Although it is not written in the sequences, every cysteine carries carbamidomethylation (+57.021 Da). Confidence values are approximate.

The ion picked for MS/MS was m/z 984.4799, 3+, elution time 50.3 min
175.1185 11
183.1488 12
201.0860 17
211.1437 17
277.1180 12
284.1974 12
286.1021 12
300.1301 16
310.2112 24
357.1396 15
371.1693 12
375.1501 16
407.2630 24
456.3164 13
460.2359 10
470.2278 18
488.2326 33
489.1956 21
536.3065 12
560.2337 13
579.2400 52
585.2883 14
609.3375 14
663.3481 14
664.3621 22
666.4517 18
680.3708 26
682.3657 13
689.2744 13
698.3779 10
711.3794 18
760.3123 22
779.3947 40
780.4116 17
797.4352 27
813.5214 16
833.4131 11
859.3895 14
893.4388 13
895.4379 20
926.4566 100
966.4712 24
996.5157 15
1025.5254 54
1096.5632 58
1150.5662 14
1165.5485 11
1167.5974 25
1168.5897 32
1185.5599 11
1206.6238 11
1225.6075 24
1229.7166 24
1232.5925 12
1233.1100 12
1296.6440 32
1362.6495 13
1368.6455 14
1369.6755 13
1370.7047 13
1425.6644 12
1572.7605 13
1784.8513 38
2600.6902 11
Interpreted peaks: y7+ at 926.4566, b11+ at 1096.5632, y8+ at 1025.5254, y6+ at 779.3947, y15+ at 1784.8513, b5+ at 488.2326, y11+ at 1296.6440, b8+ at 797.4352, b7-H2O+ at 680.3708, b12+ at 1167.5974, y3+ at 407.2630, PLV internal at 310.2112, y10+ at 1225.6075, y5+ at 664.3621, PDFE internal at 489.1956, b5-H2O+ at 470.2278, LP internal at 211.1437, EA internal at 201.0860, GNQ internal at 300.1301, b4+ at 375.1501, b4-H2O+ at 357.1396, b12-NH3+ at 1150.5662, b6+ at 585.2883, PLVGNQ internal at 609.3375, PDFEAE internal at 689.2744, b14-NH3+ at 1362.6495, PDFEA internal at 560.2337, y13+ at 1572.7605, y12+ at 1425.6644, LP-CO internal at 183.1488, FE internal at 277.1180, GNQA internal at 371.1693, y4+ at 536.3065, y22++ at 1232.5925, a5+ at 460.2359, b7+ at 698.3779
Likeliest peptide: ASSELPLVGNQAPDFEAEAVFDQEFIK (99%)
Modified residues: none
Formula: C133H199N31O45
Monoisotopic mass: 2950.4236 Da
Backbone bonds with an ion: 17 of 26
Residues whose order the peaks leave open: A1-E4, G9-Q11, P13-D14, E18-A19, F25-K27

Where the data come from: Organism(s): Nicotiana benthamiana. Agroinfiltrated leaves; biotin-labelled proteins enriched on streptavidin beads, or GFP-fusions immunoprecipitated with anti-GFP nanobody beads; on-bead or S-trap trypsin digestion; C18 nanoLC, Q Exactive Plus positive mode, top-10 DDA. The digestion used trypsin. Ion dissociation was performed by HCD.